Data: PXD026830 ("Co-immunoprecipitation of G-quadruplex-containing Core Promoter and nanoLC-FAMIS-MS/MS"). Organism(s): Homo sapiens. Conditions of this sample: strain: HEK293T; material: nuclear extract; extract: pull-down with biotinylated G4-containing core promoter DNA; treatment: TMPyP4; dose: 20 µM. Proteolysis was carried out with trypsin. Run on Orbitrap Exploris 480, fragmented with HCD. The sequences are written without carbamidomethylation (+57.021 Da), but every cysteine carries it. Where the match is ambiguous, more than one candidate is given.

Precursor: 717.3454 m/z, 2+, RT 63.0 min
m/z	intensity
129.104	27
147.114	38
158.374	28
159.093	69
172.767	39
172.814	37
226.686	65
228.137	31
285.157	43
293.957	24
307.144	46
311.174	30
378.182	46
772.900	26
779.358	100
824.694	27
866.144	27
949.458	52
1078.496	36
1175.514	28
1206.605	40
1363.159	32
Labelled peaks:
mz,ion
147.114,y1 +K
307.144,y2 +C
378.182,y3 +A
779.358,y7
949.458,y9 +GI
1078.496,y10 +E
228.137,b2 +IN
285.157,b3 +G
129.104,y1-H2O
159.093,immonium W
Best hit: INGAEGIGTGWACK
Reliability: confident, 99%
Chemical formula: C61H96N18O20S
Theoretical neutral mass: 1432.6769 Da
Error: -0.5 ppm
Intensity explained: 55%
Cleavages seen: 8 of 13
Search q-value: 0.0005
Source protein: DNA topoisomerase 2-beta (TOP2B, Q02880)
Protein positions: 871-884
Protein's organism: Homo sapiens
Specificity: one end was not made by the enzyme
Order not fixed by the main ion series: I1-N2, G6-I7, G8-W11